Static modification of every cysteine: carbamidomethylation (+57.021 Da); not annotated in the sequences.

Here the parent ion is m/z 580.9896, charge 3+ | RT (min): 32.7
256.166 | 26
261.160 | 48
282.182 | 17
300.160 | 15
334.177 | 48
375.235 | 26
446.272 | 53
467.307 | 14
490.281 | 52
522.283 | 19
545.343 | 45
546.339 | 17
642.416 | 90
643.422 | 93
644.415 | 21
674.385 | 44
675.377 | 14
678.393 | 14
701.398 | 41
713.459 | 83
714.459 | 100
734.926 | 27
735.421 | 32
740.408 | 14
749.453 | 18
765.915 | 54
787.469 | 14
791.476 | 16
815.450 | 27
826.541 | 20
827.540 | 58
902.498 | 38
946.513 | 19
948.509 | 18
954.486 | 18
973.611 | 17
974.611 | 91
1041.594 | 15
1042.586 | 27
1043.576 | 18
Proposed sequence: ALAELQNVDLEVASLR [0.99]
Chemical formula: C75H129N21O26; Precursor mass error: +3.0 ppm; Intensity explained: 19%; Bond coverage: 7 of 15; Source protein: Uncharacterized protein (MXAN_5727, Q1D0F8); Protein positions: 7-22; Residues whose order the peaks leave open: A1-A3, E4-V8, S14-R16
Labelled peaks:
y4	446.272
y5	545.343
y6	674.385
y8	902.498
b3	256.166
y3	375.235
b9	954.486
y7	787.469

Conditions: Sample from Myxococcus xanthus DK 1622. Proteins were digested with trypsin. Spectra were recorded on Orbitrap Exploris 480 using HCD fragmentation.